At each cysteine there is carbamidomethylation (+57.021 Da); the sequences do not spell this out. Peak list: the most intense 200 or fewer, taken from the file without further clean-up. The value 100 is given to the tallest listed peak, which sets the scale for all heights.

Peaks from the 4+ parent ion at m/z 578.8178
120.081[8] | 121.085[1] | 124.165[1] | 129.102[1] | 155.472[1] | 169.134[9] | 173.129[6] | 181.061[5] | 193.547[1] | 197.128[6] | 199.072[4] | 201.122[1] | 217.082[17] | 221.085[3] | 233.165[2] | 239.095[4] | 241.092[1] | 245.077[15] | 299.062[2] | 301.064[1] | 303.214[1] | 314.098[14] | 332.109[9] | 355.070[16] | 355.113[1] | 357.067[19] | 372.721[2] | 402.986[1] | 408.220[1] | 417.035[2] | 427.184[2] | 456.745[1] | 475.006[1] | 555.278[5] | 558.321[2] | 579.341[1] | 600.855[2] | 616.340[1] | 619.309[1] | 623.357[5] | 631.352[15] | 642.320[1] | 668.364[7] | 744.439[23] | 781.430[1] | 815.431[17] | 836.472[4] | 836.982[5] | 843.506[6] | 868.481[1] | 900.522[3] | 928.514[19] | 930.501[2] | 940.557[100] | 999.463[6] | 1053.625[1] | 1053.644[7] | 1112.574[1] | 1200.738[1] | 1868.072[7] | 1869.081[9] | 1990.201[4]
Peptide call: DESIPVKDDIFLPVLNVDRK - 99%
Mods: none; Calculated monoisotopic mass: 2311.2424 Da; Mass error: -0.1 ppm; Explained intensity: 69%; Bonds covered: 12 of 19; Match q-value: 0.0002; Species: Trichoplusia ni; Order not shown by the fragments: D1-E2, P5-V6, K7-D9, N16-D18, R19-K20
Labelled peaks: 303.21 = y2 | 631.35 = y5 | 744.44 = y6 | 372.72 = y6++ | 843.51 = y7 | 940.56 = y8 | 1053.64 = y9 | 600.86 = y10++ | 836.47 = y14++ | 1868.07 = y16 | 623.36 = y16+++ | 245.08 = b2 | 332.11 = b3 | 999.46 = b9 | 129.10 = y1-H2O | 314.10 = b3-H2O | 427.18 = b4-H2O | 217.08 = a2 | 169.13 = internal PV-CO | 173.13 = internal SI-CO | 197.13 = internal PV | 201.12 = internal SI | 555.28 = internal PVKDD | 668.36 = internal PVKDDI | 120.08 = imm. F | 121.09 = imm. F isotope | 1869.08 = y16 isotope

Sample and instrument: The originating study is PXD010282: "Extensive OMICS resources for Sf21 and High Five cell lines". Species in the dataset: Spodoptera frugiperda and Trichoplusia ni. Recorded for this sample: strain: High Five; material: cells; extract: tryptic peptides, high pH reversed-phase prefractionated; method: MaxQuant Andromeda peak list, HCD FTMS. Digestion was done with trypsin. Multiply charged fragments may be listed at their singly charged m/z, since the data were charge-deconvoluted.